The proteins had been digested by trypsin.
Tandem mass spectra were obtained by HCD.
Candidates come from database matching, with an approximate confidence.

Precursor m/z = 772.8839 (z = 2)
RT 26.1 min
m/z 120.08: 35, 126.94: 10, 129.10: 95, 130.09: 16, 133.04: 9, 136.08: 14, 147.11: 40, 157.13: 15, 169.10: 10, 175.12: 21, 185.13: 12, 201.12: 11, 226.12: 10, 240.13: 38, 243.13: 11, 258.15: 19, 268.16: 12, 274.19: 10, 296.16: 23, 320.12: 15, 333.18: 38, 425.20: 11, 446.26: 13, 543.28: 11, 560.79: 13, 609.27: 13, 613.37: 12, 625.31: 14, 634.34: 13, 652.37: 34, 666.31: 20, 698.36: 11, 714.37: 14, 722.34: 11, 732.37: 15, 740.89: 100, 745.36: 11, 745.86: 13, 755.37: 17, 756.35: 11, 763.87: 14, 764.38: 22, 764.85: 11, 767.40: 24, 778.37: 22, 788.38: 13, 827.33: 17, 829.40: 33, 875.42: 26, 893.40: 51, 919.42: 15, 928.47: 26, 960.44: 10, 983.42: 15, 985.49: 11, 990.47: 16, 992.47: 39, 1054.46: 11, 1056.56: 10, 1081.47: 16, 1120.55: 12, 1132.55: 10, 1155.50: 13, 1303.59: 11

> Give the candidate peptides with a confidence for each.
[-17.0265]-QAIEKVDGM[+15.9949]QIGEK
Estimated confidence: 0.99

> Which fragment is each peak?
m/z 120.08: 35 ?, 126.94: 10 ?, 129.10: 95 y1-H2O, 130.09: 16 y1-NH3, 133.04: 9 ?, 136.08: 14 ?, 147.11: 40 y1, 157.13: 15 ?, 169.10: 10 ?, 175.12: 21 ?, 185.13: 12 ?, 201.12: 11 ?, 226.12: 10 ?, 240.13: 38 ?, 243.13: 11 ?, 258.15: 19 y2-H2O, 268.16: 12 a3, 274.19: 10 ?, 296.16: 23 b3, 320.12: 15 ?, 333.18: 38 y3, 425.20: 11 b4, 446.26: 13 y4, 543.28: 11 ?, 560.79: 13 y10++, 609.27: 13 ?, 613.37: 12 ?, 625.31: 14 y11++, 634.34: 13 ?, 652.37: 34 b6, 666.31: 20 ?, 698.36: 11 ?, 714.37: 14 y7-CH4SO, 722.34: 11 ?, 732.37: 15 ?, 740.89: 100 parent-CH4SO++, 745.36: 11 ?, 745.86: 13 ?, 755.37: 17 ?, 756.35: 11 ?, 763.87: 14 parent-H2O++, 764.38: 22 parent-H2O++ M+1, 764.85: 11 ?, 767.40: 24 b7, 778.37: 22 y7, 788.38: 13 ?, 827.33: 17 ?, 829.40: 33 y8-CH4SO, 875.42: 26 ?, 893.40: 51 y8, 919.42: 15 ?, 928.47: 26 y9-CH4SO, 960.44: 10 ?, 983.42: 15 ?, 985.49: 11 ?, 990.47: 16 ?, 992.47: 39 y9, 1054.46: 11 ?, 1056.56: 10 ?, 1081.47: 16 ?, 1120.55: 12 y10, 1132.55: 10 ?, 1155.50: 13 ?, 1303.59: 11 ?

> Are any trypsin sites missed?
1 left uncut: after K5.

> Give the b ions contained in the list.
b3, b4, b6 and b7.